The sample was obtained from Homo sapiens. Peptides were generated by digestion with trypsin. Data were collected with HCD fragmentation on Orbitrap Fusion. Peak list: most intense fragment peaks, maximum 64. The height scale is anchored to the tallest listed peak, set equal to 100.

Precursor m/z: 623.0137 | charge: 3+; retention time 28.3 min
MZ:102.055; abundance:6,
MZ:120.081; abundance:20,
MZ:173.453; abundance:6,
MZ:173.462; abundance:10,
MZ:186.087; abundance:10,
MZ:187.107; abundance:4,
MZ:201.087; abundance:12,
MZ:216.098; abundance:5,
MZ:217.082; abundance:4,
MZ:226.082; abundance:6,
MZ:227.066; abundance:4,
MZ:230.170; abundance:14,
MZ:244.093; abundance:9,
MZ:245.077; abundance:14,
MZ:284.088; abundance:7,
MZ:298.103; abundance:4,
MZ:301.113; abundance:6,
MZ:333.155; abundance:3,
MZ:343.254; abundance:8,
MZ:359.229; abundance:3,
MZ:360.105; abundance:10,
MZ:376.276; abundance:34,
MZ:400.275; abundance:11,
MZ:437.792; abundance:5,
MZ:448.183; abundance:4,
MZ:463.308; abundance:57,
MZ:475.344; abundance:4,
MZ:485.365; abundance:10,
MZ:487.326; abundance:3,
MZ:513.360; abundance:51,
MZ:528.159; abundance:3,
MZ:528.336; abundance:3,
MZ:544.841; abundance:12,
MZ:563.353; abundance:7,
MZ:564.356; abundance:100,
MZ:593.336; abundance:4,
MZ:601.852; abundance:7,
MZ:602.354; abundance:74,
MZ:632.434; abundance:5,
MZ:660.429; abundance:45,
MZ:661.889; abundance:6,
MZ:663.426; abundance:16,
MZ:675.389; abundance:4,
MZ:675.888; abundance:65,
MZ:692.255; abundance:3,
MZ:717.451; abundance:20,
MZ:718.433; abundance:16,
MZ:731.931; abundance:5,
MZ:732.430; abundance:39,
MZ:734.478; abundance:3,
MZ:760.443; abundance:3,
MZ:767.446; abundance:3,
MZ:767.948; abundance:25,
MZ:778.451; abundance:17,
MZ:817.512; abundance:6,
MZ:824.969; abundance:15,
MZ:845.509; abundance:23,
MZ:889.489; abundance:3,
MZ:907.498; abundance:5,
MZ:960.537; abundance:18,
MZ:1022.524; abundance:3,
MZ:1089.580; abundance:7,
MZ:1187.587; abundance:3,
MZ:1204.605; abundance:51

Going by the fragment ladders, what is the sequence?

The precursor has m/z 623.0137 and charge 3+, which gives a neutral mass of 1866.019 Da.

y ladder (C-terminus first), start = water + proton (19.018):
y1 376.276: +357.258 = K(+229.16)
y2 463.308: +87.032 = S
y3 564.356: +101.048 = T
y4 663.426: +99.070 = V
y5 778.451: +115.025 = D
y6 907.498: +129.047 = E
y7 1022.524: +115.026 = D
From the final y ion to the full peptide (MH+): 844.50 = an unresolved gap

b series, read from the N-terminus, beginning at a proton (1.007):
b1 343.254: +342.247 = L/I with the terminal +229.16
b2 400.275: +57.021 = G
b3 513.360: +113.085 = L/I
b4 660.429: +147.069 = F
b5 717.451: +57.022 = G
b6 845.509: +128.058 = Q
b7 960.537: +115.028 = D
b8 1089.580: +129.043 = E
b9 1204.605: +115.025 = D

Peptide match (+229.16)-IGIFGQDEDVTSK(+229.16); calc. mass 1866.014 Da. The ladders do not distinguish L from I.

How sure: very strong
Peak annotations: 564.36 (y(3)); 463.31 (y(2)); 513.36 (b(3)); 1204.61 (b(9)); 660.43 (b(4)); 376.28 (y(1)); 845.51 (b(6)); 120.08 (imm F); 717.45 (b(5)); 960.54 (b(7)); 778.45 (y(5)); 663.43 (y(4)); 230.17 (whole tag); 245.08 (internal-DE); 400.28 (b(2)); 186.09 (internal-GQ); 485.37 (a(3)); 360.11 (internal-DED); 244.09 (internal-QD); 343.25 (b(1)); 1089.58 (b(8)); 817.51 (a(6)); 102.06 (imm E); 301.11 (internal-GQD); 632.43 (a(4)); 216.10 (internal-QD-CO); 907.50 (y(6)); 227.07 (internal-DE-H2O); 448.18 (internal-FGQD); 217.08 (internal-DE-CO); 1022.52 (y(7)); 1187.59 (b(9)-NH3); 333.16 (internal-FGQ); 760.44 (y(5)-H2O); 889.49 (y(6)-H2O)